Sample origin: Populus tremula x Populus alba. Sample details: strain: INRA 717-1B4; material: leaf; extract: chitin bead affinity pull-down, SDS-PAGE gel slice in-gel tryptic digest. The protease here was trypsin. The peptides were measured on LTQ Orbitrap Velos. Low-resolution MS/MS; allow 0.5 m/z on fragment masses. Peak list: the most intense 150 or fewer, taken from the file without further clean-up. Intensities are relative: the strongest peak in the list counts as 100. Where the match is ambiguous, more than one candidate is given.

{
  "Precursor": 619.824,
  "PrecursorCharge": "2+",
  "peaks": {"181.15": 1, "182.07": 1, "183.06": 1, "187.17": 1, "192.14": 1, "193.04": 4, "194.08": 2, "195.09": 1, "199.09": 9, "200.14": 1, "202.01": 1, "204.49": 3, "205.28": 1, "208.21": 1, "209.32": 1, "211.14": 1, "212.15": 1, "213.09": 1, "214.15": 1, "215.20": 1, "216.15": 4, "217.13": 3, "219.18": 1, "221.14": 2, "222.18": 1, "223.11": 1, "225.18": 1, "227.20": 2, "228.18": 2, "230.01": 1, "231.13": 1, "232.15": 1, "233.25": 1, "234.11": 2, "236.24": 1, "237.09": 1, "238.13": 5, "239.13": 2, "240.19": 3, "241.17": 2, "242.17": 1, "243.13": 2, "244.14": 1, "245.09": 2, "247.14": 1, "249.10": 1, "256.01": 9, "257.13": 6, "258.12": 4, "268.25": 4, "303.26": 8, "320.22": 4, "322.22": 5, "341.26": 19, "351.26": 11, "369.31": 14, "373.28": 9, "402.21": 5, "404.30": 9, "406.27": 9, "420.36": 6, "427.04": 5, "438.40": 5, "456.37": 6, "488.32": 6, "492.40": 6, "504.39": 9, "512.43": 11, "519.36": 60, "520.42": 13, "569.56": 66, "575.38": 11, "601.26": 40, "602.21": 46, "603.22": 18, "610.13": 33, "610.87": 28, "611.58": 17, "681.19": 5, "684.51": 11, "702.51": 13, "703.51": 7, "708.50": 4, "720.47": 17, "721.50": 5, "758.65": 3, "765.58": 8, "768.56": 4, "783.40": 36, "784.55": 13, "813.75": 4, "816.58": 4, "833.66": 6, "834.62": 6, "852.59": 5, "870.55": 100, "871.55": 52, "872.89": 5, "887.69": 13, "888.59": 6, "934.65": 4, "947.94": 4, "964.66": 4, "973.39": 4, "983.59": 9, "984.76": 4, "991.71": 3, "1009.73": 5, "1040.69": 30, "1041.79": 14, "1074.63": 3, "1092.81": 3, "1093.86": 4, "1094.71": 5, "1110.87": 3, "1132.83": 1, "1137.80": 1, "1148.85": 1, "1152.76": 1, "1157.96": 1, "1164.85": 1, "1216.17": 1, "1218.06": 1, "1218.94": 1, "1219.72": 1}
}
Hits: {"TPGLSYTPFQK": "near certain, 99%"}
Modifications: none
Elemental formula: C58H87N13O17
Theoretical neutral mass: 1237.6343 Da
Intensity explained: 57%
Backbone bonds with an ion: 7 of 10
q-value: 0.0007
Measured neutral mass: 1237.633 Da
Matched peaks:
mz,ion
199.09,b2
238.13,b3-H2O
341.26,a4
351.26,b4-H2O
369.31,b4
404.30,y3-H2O
438.40,b5-H2O
456.37,b5
492.40,y8 2+
519.36,y4
520.42,y4 iso1
569.56,y10 2+
610.87,precursor-H2O 2+
702.51,b7-H2O
703.51,b7-H2O iso1
720.47,b7
721.50,b7 iso1
765.58,y6-H2O
783.40,y6
784.55,y6 iso1
852.59,y7-H2O
870.55,y7
871.55,y7 iso1
964.66,b9
983.59,y8
984.76,y8 iso1
1040.69,y9
1041.79,y9 iso1
1074.63,b10-H2O